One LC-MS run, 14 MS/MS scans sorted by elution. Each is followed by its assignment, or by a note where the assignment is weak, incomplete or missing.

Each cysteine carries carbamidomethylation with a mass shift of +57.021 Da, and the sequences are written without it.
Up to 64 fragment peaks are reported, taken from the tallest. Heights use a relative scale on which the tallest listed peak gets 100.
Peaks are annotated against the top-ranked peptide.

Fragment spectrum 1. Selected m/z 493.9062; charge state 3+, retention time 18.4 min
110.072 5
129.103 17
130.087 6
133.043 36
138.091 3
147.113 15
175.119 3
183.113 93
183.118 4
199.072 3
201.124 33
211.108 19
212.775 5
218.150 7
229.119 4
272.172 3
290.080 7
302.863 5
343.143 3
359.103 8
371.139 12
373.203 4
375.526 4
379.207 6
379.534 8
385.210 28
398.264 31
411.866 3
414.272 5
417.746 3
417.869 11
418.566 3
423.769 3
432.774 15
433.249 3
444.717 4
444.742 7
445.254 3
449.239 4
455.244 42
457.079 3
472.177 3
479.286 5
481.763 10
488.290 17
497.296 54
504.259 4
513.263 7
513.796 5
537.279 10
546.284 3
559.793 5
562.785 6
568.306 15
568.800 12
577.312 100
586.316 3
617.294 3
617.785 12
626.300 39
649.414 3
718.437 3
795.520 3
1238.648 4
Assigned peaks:
y1 +K: 147.113
y2 +A: 218.150
y4 +PV: 414.272
y7 +PRK: 795.520
y7(2+): 398.264
y8(2+) +S(ph): 481.763
y9(2+) +E: 546.284
y10(2+) +C: 626.300
y10(3+): 417.869
b2 +EV: 229.119
y1-18: 129.103
y1-17: 130.087
y8-98(2+): 432.774
y9-98(2+): 497.296
y9-18(2+): 537.279
y10-98(2+): 577.312
y10-18(2+): 617.294
y10-17(2+): 617.785
b2-18: 211.108
b3-18: 371.139
a2: 201.124
CE internal: 290.080
CES(ph) internal: 457.079
PRKPVA internal: 649.414
imm(C(cam)): 133.043
Hits:
1) EVCES(ph)PRKPVAK (very high, 99%)

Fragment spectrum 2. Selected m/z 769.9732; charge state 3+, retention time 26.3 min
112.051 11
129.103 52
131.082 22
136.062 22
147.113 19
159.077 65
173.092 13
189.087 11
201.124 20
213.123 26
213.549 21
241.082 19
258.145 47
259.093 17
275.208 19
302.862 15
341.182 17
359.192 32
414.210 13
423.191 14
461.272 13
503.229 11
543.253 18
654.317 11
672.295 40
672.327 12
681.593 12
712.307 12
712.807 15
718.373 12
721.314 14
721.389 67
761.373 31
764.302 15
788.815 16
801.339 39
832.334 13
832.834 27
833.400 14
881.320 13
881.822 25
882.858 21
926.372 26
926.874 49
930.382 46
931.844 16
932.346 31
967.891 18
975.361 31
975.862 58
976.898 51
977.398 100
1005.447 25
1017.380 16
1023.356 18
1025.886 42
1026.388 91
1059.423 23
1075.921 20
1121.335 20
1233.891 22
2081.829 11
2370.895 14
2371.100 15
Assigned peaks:
y1 +K: 147.113
y2 +K: 275.208
y4 +GE: 461.272
y6 +QE: 718.373
y7 +D: 833.400
y9 +GD: 1005.447
y9(2+): 503.229
y15(2+): 881.320
y16(2+) +T: 931.844
y17(2+) +S: 975.361
y18(2+) +T: 1025.886
b2 +TG: 159.077
b3 +V: 258.145
b4 +T: 359.192
y1-18: 129.103
y14-98(2+): 788.815
y15-98(2+): 832.334
y16-98(2+): 882.858
y17-98(2+): 926.372
y18-98(2+): 976.898
y18-17(2+): 1017.380
b4-18: 341.182
a2: 131.082
parent-17(3+): 764.302
y15(2+) 13C: 881.822
y17-98(2+) 13C: 926.874
y16(2+) 13C: 932.346
y17(2+) 13C: 975.862
y18-98(2+) 13C: 977.398
y18(2+) 13C: 1026.388
Hits:
1) TGVTSTSDS(ph)EEEGDDQEGEKK (high, 90%)
2) TGVTSTS(ph)DSEEEGDDQEGEKK (very low, 5%)
Same sequence; the site is what is uncertain.

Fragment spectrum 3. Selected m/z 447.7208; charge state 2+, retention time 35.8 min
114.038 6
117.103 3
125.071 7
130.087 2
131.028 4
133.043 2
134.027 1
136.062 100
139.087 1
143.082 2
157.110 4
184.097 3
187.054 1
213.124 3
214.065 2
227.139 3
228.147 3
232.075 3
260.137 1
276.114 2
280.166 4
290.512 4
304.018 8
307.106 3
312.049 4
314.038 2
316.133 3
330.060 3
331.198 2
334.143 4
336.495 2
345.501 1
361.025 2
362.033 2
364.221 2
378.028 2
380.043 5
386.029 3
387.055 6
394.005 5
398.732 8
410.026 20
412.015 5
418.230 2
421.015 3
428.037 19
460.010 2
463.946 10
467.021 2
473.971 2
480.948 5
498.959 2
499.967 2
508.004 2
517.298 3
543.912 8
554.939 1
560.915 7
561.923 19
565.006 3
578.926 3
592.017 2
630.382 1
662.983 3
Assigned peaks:
y3 +PSK: 331.198
y4 +S: 418.230
y5 +V: 517.298
y6 +L: 630.382
y7(2+) +P: 364.221
y1-17: 130.087
b3-98: 280.166
parent-98(2+): 398.732
Hits:
1) S(ph)PLVSPSK (high, 90%)

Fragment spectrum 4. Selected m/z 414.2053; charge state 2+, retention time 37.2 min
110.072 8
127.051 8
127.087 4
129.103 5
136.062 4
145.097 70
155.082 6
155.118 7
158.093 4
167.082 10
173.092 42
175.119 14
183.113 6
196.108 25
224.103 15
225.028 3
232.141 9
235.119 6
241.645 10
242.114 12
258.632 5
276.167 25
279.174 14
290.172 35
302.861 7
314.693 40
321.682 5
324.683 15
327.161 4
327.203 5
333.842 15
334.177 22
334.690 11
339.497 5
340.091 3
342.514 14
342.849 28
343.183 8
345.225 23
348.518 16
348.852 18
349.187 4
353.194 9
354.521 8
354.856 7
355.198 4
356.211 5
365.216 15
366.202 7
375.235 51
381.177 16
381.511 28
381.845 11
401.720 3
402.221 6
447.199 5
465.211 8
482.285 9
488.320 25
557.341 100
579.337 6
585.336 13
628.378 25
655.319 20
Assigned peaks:
y1 +R: 175.119
y2 +T: 276.167
y3 +V: 375.235
y4 +L: 488.320
y5 +S(ph): 655.319
b2 +TA: 173.092
b3 +S(ph): 340.091
y1-17: 158.093
y5-98: 557.341
y5-98(2+): 279.174
y6-98: 628.378
y6-98(2+): 314.693
b2-18: 155.082
b3-98: 242.114
b4-98: 355.198
a2: 145.097
parent-98(2+): 365.216
Hits:
1) TAS(ph)LVTR (very high, 99%)

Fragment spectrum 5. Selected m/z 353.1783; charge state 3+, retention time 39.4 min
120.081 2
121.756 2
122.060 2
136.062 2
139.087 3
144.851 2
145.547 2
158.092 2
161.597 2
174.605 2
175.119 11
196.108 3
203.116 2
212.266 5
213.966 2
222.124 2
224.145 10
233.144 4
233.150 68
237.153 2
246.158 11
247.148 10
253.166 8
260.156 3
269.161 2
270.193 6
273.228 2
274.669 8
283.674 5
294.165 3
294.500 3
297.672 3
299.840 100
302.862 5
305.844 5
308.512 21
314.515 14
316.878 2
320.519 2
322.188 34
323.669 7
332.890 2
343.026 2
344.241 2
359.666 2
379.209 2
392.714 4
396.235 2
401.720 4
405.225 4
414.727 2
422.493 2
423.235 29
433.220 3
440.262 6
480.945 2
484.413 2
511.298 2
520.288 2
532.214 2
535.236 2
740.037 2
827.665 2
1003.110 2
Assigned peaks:
y1 +R: 175.119
y2 +F: 322.188
y2(2+): 161.597
y3 +T: 423.235
y4 +P: 520.288
b2 +IR: 270.193
y1-17: 158.092
y3-18: 405.225
y3-18(2+): 203.116
b2-17: 253.166
b4-98: 440.262
b5-98(2+): 269.161
b6-18(2+): 359.666
parent-98(3+): 320.519
imm(F): 120.081
Hits:
1) IRTS(ph)PTFR (high, 85%)
2) IRT(ph)SPTFR (very low, 15%)
Same sequence; the site is what is uncertain.

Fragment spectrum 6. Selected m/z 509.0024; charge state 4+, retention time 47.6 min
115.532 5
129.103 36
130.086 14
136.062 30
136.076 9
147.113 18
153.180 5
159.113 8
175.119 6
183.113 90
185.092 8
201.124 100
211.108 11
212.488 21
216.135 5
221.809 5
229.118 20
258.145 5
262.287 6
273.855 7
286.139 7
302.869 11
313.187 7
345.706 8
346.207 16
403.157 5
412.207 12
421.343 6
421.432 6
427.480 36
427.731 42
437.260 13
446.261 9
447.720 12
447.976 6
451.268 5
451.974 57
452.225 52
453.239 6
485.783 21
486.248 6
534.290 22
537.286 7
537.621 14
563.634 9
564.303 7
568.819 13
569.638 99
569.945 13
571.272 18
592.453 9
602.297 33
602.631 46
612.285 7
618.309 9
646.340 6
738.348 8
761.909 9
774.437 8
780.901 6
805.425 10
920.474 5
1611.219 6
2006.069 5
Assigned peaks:
y1 +K: 147.113
y4 +VAE: 446.261
y6 +AE: 646.340
y7 +K: 774.437
y8(2+) +V: 437.260
y9(2+) +P: 485.783
y11(3+) +PS(ph): 412.207
y15(3+): 569.945
y16(3+) +P: 602.297
y16(4+): 451.974
b2 +EV: 229.118
y1-18: 129.103
y1-17: 130.086
y2-18: 258.145
y11-98(2+): 568.819
y14-98(2+): 761.909
y15-98(2+): 805.425
b2-18: 211.108
a2: 201.124
PSK internal: 313.187
PSKEE internal: 571.272
y16(4+) 13C: 452.225
y16(3+) 13C: 602.631
Hits:
1) EVPSKEEPS(ph)PVKAEVAEK (very high, 99%)

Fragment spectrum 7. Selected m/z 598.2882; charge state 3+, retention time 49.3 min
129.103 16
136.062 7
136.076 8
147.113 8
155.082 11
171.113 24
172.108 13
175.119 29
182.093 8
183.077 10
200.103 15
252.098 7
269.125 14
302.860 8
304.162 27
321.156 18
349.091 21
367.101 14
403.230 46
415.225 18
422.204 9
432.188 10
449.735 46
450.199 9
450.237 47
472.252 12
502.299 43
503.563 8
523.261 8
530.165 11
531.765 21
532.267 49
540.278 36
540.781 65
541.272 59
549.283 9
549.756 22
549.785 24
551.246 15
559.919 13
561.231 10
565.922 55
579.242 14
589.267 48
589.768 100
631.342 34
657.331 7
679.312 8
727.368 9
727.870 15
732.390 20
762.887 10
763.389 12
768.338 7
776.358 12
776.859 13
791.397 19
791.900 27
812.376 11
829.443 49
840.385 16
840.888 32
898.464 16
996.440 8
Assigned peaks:
y1 +K: 147.113
y15(2+): 776.358
y17(2+) +GA: 840.385
b2 +LG: 171.113
y1-18: 129.103
y10-98(2+): 549.785
y10-18(2+): 589.768
y15-98(2+): 727.368
y16-98(2+): 762.887
y17-98(2+): 791.397
y16-98(2+) 13C: 763.389
y15(2+) 13C: 776.859
y17-98(2+) 13C: 791.900
y17(2+) 13C: 840.888
Hits:
1) LGAGGGSPEKS(ph)PSAQELK (low, 55%)
2) LGAGGGSPEKSPS(ph)AQELK (very low, 25%)
3) LGAGGGS(ph)PEKSPSAQELK (very low, 10%)
Same sequence; the site is what is uncertain.

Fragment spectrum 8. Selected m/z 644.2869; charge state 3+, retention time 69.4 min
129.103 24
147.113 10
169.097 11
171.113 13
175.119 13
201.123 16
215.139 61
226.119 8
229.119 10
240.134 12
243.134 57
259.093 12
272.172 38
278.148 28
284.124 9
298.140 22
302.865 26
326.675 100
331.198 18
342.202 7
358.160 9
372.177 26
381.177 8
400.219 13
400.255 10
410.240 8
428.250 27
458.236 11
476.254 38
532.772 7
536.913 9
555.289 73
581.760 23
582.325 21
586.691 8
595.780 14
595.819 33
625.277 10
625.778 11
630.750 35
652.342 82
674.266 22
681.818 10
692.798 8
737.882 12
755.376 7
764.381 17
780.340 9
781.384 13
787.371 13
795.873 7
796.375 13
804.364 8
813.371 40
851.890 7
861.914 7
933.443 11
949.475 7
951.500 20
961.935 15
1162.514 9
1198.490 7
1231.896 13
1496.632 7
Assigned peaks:
y1 +K: 147.113
y3 +PS: 331.198
y11(2+): 630.750
y12(2+) +S: 674.266
y14(2+) +VL: 780.340
b2 +IE: 243.134
b3 +E: 372.177
y1-18: 129.103
y4-98: 400.219
y11-98: 1162.514
y11-98(2+): 581.760
y12-98(2+): 625.277
y13-98(2+): 681.818
y15-98(2+): 795.873
a2: 215.139
PEG internal: 284.124
EVL internal: 342.202
EEV internal: 358.160
y12-98(2+) 13C: 625.778
y15-98(2+) 13C: 796.375
Hits:
1) IEEVLSPEGS(ph)PSKS(ph)PSK (moderate, 75%)
2) IEEVLSPEGSPS(ph)KS(ph)PSK (very low, 15%)
Same sequence; the site is what is uncertain.

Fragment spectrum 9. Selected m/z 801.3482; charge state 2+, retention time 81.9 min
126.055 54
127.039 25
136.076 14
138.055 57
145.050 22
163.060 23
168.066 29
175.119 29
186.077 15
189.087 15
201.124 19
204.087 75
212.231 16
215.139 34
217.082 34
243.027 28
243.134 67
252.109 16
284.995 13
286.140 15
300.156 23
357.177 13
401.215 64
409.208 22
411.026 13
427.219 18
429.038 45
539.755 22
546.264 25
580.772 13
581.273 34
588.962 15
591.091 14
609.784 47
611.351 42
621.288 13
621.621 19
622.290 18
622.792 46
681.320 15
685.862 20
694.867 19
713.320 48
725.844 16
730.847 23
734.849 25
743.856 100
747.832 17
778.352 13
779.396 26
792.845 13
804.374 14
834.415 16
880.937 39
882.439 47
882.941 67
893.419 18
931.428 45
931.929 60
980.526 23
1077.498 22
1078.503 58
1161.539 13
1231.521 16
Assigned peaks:
y1 +R: 175.119
y3 +PE: 401.215
y5 +PL: 611.351
y6 +S(ph): 778.352
y9 +PTT: 1077.498
b2 +LE: 243.134
y10-98(2+): 580.772
b4-98: 427.219
a2: 215.139
Hits:
1) LETT(ph)PTTS(ph)PLPER (high, 90%)
2) LET(ph)TPTTS(ph)PLPER (very low, 5%)
Same sequence; the site is what is uncertain.

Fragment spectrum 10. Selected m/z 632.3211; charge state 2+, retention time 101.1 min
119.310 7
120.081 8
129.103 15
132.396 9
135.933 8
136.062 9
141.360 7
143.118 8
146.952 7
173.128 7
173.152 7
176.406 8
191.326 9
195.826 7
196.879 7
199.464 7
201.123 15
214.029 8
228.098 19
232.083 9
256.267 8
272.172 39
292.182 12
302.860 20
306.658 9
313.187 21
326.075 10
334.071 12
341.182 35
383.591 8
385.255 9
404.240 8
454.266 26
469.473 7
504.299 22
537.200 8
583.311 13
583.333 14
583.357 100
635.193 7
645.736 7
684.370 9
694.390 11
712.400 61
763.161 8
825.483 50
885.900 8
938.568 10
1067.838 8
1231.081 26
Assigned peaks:
y2 +PR: 272.172
y3 +I: 385.255
y5 +PT: 583.357
y5(2+): 292.182
y6 +E: 712.400
y7 +I: 825.483
y8 +L: 938.568
b3 +TGS(ph): 326.075
y6-18: 694.390
y7-18(2+): 404.240
y9-98(2+): 504.299
b3-98: 228.098
b4-98: 341.182
b5-98: 454.266
b6-98: 583.311
parent-98(2+): 583.333
Hits:
1) TGS(ph)LIEPTIPR (high, 90%)
2) T(ph)GSLIEPTIPR (very low, 10%)
Same sequence; the site is what is uncertain.

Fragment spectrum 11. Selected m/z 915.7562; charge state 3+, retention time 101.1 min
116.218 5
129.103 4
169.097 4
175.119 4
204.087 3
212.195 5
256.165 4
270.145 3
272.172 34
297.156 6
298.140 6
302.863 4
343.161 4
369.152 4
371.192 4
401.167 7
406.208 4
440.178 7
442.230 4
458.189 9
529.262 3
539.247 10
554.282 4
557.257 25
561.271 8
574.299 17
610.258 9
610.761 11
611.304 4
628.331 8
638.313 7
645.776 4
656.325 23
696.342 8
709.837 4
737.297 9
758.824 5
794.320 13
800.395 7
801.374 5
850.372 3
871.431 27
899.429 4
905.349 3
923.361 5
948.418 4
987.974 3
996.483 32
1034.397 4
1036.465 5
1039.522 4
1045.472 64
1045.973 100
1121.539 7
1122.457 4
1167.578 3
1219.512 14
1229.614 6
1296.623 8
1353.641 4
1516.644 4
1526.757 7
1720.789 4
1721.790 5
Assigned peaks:
y1 +R: 175.119
y2 +P: 272.172
y7: 737.297
y7(2+): 369.152
y8 +G: 794.320
y9 +E: 923.361
y11 +AQ: 1122.457
y12 +P: 1219.512
y12(2+): 610.258
y13(2+) +A: 645.776
y15 +PE: 1516.644
y15(2+): 758.824
y20(2+): 948.418
y22(2+) +PP: 1045.472
b4: 343.161
b5 +D: 458.189
b6 +V: 557.257
b7 +V: 656.325
b14: 1229.614
b17 +PEA: 1526.757
y8-98: 696.342
y9-18: 905.349
y10-17: 1034.397
y12-98: 1121.539
y12-98(2+): 561.271
y15-98(2+): 709.837
y20-98(2+): 899.429
y22-98(2+): 996.483
y22-18(2+): 1036.465
b5-18: 440.178
b6-18: 539.247
b7-18: 638.313
a2: 129.103
a6: 529.262
a7: 628.331
PA internal: 169.097
PAQ internal: 297.156
APE internal: 298.140
VADD internal: 401.167
PPGPG internal: 406.208
y12(2+) 13C: 610.761
y22(2+) 13C: 1045.973
Hits:
1) GVADDVVPPGPGPAPEAPAQEGPGSGS(ph)PR (moderate, 80%)
2) GVADDVVPPGPGPAPEAPAQEGPGS(ph)GSPR (very low, 15%)
Same sequence; the site is what is uncertain.

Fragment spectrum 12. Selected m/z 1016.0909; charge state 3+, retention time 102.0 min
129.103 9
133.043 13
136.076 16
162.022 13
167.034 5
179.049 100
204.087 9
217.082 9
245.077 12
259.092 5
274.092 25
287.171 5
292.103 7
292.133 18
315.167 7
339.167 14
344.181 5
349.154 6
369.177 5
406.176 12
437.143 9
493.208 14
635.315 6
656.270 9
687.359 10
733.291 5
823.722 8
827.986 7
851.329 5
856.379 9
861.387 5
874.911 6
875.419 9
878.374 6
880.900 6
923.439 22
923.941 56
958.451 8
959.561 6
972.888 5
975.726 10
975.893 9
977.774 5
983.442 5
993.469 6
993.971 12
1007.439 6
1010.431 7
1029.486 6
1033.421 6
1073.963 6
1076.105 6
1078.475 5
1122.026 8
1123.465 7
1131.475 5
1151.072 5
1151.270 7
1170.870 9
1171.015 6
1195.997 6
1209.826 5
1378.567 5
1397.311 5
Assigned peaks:
y1 +C: 179.049
y2 +L: 292.133
y3 +G: 349.154
y4 +G: 406.176
y5 +S: 493.208
y6 +Y: 656.270
b4: 437.143
b7 +PQA: 733.291
b8 +K: 861.387
b21(2+): 1073.963
b22(2+) +D: 1131.475
b23(2+) +E: 1195.997
b4-98: 339.167
b7-98: 635.315
ATAA internal: 315.167
PDGV internal: 369.177
imm(C(cam)): 133.043
imm(Y): 136.076
Hits:
1) S(ph)PATPQAKPDGVTATAADEEEDEYSGGLC (moderate, 75%)
2) SPAT(ph)PQAKPDGVTATAADEEEDEYSGGLC (very low, 15%)
Same sequence; the site is what is uncertain.

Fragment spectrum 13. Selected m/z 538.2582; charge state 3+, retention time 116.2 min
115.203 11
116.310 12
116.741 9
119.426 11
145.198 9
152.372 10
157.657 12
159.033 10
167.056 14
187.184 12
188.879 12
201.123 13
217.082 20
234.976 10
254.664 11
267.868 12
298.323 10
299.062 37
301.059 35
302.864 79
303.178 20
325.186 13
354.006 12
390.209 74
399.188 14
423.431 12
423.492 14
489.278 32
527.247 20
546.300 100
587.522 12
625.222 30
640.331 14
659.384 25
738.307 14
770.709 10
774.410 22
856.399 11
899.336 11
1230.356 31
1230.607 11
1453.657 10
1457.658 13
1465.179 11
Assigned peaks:
y3 +GAR: 303.178
y4 +S: 390.209
y5 +V: 489.278
y6 +G: 546.300
y7 +L: 659.384
y8 +D: 774.410
b5: 625.222
b6 +I: 738.307
b4-98: 399.188
b5-98: 527.247
b6-98: 640.331
b8-98: 856.399
DT internal: 217.082
Hits:
1) S(ph)DTLQITDLGVSGAR (moderate, 80%)
2) SDT(ph)LQITDLGVSGAR (very low, 20%)
Same sequence; the site is what is uncertain.

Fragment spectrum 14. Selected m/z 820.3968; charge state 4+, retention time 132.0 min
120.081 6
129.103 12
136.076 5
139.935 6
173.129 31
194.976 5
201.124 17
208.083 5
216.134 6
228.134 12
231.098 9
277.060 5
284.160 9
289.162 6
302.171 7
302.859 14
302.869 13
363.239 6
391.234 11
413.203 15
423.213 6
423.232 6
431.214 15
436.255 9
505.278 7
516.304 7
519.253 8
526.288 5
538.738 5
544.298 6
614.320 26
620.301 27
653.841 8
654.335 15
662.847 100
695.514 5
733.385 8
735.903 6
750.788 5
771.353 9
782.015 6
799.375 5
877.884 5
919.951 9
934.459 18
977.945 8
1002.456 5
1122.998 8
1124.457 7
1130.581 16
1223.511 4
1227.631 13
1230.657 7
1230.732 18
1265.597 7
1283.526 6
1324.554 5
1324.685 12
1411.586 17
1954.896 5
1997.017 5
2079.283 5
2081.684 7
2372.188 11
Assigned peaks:
y2 +NR: 289.162
y4 +TE: 519.253
y5 +T: 620.301
y6 +L: 733.385
y8 +NS: 934.459
y10 +PV: 1130.581
y11 +P: 1227.631
y11(2+): 614.320
y12 +P: 1324.685
y12(2+): 662.847
b2 +SL: 201.124
b3 +T: 302.171
b4 +E: 431.214
b5 +I: 544.298
b11: 1265.597
b17: 1954.896
b17(2+): 977.945
y12-18(2+): 653.841
y12-17(2+): 654.335
b3-18: 284.160
b4-18: 413.203
b5-18: 526.288
a2: 173.129
a5: 516.304
TE internal: 231.098
PPPV internal: 391.234
PPLQ internal: 436.255
PPPVN internal: 505.278
imm(F): 120.081
Hits:
1) SLTEISTDFDRSS(ph)PPLQPPPVNSLTTENR (moderate, 70%)
2) SLTEISTDFDRS(ph)SPPLQPPPVNSLTTENR (very low, 15%)
Same sequence; the site is what is uncertain.

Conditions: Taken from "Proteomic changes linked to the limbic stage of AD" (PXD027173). The analysed material came from Homo sapiens. Experimental condition: material: brain tissue, entorhinal cortex; clinical group: Alzheimer's disease (Braak stage III-IV); extract: Fe(III)-IMAC phosphopeptide enrichment. For digestion, trypsin was used. Peptides were fragmented with HCD and the spectra were recorded on Q Exactive HF.